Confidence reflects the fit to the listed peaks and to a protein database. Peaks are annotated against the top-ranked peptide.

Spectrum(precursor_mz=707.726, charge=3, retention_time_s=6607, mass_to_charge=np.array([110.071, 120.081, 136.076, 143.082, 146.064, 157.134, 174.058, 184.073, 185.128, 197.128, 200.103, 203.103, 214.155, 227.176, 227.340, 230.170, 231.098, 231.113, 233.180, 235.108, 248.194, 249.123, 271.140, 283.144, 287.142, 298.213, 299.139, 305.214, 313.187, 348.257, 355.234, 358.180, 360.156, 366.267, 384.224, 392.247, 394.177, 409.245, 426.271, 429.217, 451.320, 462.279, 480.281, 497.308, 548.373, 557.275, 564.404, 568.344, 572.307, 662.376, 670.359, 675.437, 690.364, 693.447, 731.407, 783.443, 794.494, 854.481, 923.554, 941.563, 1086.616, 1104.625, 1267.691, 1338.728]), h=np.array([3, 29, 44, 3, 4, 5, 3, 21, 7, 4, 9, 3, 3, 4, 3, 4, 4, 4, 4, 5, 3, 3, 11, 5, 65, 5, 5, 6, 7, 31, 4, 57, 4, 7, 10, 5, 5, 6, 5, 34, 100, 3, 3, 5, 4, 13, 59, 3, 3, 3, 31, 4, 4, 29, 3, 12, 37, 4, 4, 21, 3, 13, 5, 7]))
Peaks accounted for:
* 120.081 = immonium F
* 136.076 = immonium Y
* 143.082 = internal AA
* 146.064 = a(1)+
* 157.134 = internal IA-CO
* 174.058 = b(1)+
* 185.128 = internal IA
* 200.103 = internal AQ
* 203.103 = internal TE-CO
* 227.176 = internal LL
* 231.098 = internal TE
* 231.113 = internal FT-H2O
* 235.108 = internal AY
* 249.123 = internal FT
* 271.140 = internal AAQ
* 287.142 = b(2)+
* 298.213 = internal LLA
* 305.214 = whole tag
* 313.187 = internal AQL
* 355.234 = internal QLL
* 358.180 = b(3)+
* 384.224 = internal IAAQ
* 426.271 = internal AQLL
* 429.217 = b(4)+
* 451.320 = y(1)+
* 462.279 = y(5)-H2O++
* 557.275 = b(5)+
* 564.404 = y(2)+
* 670.359 = b(6)+
* 675.437 = y(3)-H2O+
* 693.447 = y(3)+
* 783.443 = b(7)+
* 794.494 = y(4)+
* 854.481 = b(8)+
* 923.554 = y(5)-H2O+
* 941.563 = y(5)+
* 1086.616 = y(6)-H2O+
* 1104.625 = y(6)+
* 1267.691 = y(7)+
* 1338.728 = y(8)+
Peptide matches:
1) [+42.0106]-MIAAQLLAYYFTELK[+304.2071], probability 0.99
Mods: acetylation on the N-terminus and a TMTpro tag on K15
Intensity explained: 83%

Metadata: The sample analysed here came from Rattus norvegicus. The digestion used trypsin. These spectra were measured on Q Exactive HF.